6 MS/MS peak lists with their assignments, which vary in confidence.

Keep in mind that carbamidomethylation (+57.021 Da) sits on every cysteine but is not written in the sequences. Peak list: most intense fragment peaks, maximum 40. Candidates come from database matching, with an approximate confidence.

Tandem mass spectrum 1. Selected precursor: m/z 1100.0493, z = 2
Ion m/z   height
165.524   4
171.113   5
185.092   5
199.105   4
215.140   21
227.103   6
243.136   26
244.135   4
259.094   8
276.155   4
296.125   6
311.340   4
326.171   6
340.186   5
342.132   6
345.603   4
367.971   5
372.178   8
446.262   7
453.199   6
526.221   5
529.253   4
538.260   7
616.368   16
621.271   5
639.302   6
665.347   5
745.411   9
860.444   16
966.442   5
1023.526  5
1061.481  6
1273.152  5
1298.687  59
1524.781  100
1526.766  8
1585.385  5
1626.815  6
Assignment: LEETTTPEPELVDEGIAVEK [90%]
Peaks accounted for: 1524.78 = y14 | 1298.69 = y12 | 243.14 = b2 | 215.14 = a2 | 860.44 = y8 | 616.37 = y6 | 745.41 = y7 | 259.09 = internal EE | 372.18 = b3 | 446.26 = y4 | 227.10 = internal PE | 453.20 = internal PEPE | 340.19 = internal PEL | 171.11 = internal GI | 665.35 = internal PEPELV | 276.16 = y2

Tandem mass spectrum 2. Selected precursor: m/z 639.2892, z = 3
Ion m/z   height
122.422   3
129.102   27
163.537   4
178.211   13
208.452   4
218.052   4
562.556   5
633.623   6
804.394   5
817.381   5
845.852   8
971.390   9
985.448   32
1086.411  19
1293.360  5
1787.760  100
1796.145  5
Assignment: KPAEGPHLDGCGCQYAR [90%]
Peaks accounted for: 1787.76 = y16 | 1086.41 = y9 | 971.39 = y8 | 845.85 = y15^2+ | 633.62 = precursor-NH3^3+

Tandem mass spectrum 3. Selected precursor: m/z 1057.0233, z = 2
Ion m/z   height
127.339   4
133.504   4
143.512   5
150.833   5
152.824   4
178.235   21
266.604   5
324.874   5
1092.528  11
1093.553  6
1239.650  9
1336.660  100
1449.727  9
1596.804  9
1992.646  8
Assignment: VGSSWFLPFPGADESVVYR [60%]; else anything else [40%]
Peaks accounted for: 1336.66 = y12 | 1092.53 = y10 | 1449.73 = y13 | 1596.80 = y14

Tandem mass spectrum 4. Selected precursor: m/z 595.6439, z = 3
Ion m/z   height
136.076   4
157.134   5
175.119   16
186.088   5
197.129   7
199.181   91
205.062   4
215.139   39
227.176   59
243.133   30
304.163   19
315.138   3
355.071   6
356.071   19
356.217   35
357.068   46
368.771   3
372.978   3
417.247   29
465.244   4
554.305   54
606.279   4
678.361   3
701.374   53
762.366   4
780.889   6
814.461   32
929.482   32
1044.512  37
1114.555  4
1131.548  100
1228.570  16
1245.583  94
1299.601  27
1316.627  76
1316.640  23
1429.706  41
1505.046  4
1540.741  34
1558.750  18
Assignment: LLELANSDDLFHLER [99%]
Peaks accounted for: 1131.55 = y9 | 1245.58 = y10 | 199.18 = a2 | 1316.63 = y11 | 227.18 = b2 | 554.31 = y4 | 701.37 = y5 | 1429.71 = y12 | 215.14 = internal LE-CO | 1044.51 = y8 | 356.22 = b3 | 1540.74 = y13-H2O | 814.46 = y6 | 929.48 = y7 | 243.13 = internal LE | 417.25 = y3 | 1299.60 = y11-NH3 | 304.16 = y2 | 1558.75 = y13 | 175.12 = y1 | 1228.57 = y10-NH3 | 186.09 = internal AN | 465.24 = y7^2+

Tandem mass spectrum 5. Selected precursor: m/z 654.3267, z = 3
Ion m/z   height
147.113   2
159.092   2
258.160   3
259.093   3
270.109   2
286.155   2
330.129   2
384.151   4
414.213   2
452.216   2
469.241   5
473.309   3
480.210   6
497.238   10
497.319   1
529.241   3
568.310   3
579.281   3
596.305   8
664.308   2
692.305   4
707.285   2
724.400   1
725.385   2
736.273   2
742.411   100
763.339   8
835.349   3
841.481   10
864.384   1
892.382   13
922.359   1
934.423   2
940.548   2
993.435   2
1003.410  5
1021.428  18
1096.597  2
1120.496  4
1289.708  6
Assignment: WVQDYAEEVVPGDNLVK [99%]
Peaks accounted for: 742.41 = y7 | 1021.43 = b8 | 892.38 = b7 | 497.24 = internal PGDNL | 841.48 = y8 | 596.31 = internal PGDNLV | 763.34 = b6 | 1003.41 = b8-H2O | 692.31 = b5 | 1120.50 = b9 | 384.15 = internal PGDN | 529.24 = b4 | 258.16 = a2 | 473.31 = y4 | 259.09 = internal EE | 940.55 = y9 | 664.31 = a5 | 725.39 = y7-NH3 | 286.16 = b2 | 147.11 = y1 | 993.44 = a8 | 159.09 = W immonium | 330.13 = internal AEE | 414.21 = b3 | 270.11 = internal PGD | 724.40 = y7-H2O

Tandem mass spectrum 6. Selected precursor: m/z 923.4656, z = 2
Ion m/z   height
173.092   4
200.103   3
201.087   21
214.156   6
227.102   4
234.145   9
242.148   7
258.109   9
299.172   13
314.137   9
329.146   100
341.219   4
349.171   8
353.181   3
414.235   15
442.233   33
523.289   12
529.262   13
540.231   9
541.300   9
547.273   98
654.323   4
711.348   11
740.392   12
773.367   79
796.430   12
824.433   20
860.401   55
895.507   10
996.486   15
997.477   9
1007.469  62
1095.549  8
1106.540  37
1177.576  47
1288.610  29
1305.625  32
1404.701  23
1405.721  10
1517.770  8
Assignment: AEQIVQAVFSPEPTDSK [99%]
Peaks accounted for: 329.15 = b3 | 547.27 = y5 | 773.37 = y7 | 1007.47 = y9 | 860.40 = y8 | 1177.58 = y11 | 1106.54 = y10 | 442.23 = b4 | 1305.63 = y12 | 1288.61 = y12-NH3 | 1404.70 = y13 | 201.09 = b2 | 414.24 = a4 | 299.17 = internal VQA | 529.26 = y5-H2O | 740.39 = b7 | 523.29 = b5-H2O | 258.11 = internal EQ | 541.30 = b5 | 540.23 = internal PEPTD | 234.15 = y2 | 314.14 = internal SPE | 349.17 = y3 | 242.15 = internal QI | 214.16 = internal QI-CO | 173.09 = a2 | 341.22 = internal QIV | 227.10 = internal PE | 200.10 = internal QA

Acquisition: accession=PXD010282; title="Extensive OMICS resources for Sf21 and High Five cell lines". Organisms in this study: Spodoptera frugiperda and Trichoplusia ni. Enzyme used for proteolysis: trypsin. Fragments with a clear isotope pattern were recalculated as singly charged ions.